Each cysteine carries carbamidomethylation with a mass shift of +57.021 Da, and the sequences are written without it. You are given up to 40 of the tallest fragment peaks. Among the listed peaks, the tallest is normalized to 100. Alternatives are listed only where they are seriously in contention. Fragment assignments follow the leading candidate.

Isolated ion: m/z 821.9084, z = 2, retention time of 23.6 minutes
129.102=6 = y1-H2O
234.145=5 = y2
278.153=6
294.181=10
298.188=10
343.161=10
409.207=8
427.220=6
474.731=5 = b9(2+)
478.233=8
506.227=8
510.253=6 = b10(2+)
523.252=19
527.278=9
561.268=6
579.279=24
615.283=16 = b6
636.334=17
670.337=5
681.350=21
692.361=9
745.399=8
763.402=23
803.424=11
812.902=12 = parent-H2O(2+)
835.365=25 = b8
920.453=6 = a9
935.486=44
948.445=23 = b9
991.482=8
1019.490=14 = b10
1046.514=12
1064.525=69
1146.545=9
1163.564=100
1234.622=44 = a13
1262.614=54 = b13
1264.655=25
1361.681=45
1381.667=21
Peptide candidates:
  RANASDYGLASGVFSK (0.90)
Calculated monoisotopic mass: 1641.8111 Da
Precursor error: -5.4 ppm
Share of listed intensity explained: 28%
Cleavages seen: 6 of 15
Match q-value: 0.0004
From protein: Aldehyde dehydrogenase domain-containing protein (PPAR00522_LOCUS17301, A0A7S0VE95)
Position in protein: 471-486
Neutral mass: 1641.802 Da
Residues the ladder does not order: R1-D6, Y7-G8, S11-V13, S15-K16

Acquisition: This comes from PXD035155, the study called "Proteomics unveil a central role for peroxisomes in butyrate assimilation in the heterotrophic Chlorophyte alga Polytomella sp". Origin (species): Polytomella sp. SAG 198.80. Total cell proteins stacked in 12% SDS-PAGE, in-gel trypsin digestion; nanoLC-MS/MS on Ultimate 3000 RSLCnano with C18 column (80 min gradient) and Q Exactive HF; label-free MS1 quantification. Experimental condition: strain: SAG 198.80; material: cells; medium: HBP medium with butyrate (1 gC/L); time: exponential growth phase. The digest was prepared with trypsin. Analysis was carried out on Q Exactive HF.